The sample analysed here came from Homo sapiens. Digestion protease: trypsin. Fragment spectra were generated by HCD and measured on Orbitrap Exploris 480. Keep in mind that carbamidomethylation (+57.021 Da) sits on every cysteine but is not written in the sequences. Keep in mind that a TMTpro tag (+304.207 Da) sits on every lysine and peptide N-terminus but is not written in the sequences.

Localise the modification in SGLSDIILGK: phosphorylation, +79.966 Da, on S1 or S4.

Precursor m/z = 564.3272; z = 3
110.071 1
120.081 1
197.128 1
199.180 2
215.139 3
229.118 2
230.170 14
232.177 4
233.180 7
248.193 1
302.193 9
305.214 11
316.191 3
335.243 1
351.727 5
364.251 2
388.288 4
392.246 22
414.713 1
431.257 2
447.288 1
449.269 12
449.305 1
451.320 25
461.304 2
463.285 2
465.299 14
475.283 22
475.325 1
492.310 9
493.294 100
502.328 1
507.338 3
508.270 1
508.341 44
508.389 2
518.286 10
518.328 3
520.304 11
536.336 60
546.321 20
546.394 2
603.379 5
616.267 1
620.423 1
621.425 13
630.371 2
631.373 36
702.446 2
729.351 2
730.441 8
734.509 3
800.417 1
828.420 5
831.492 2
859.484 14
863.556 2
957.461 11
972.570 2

The site is S4, and the peptide is written SGLS[+79.9663]DIILGK. b1 at 392.246 and b2 at 449.269 can be matched with the modification on S4, but not with it on S1.

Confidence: 95%
Peak annotations:
mz,ion
305.214,whole tag
364.251,a1
392.246,b1
431.257,b2-H2O
449.269,b2
451.320,y1
508.341,y2
621.425,y3
631.373,b4-H3PO4
729.351,b4
734.509,y4
859.484,b6-H3PO4
957.461,b6
972.570,b7-H3PO4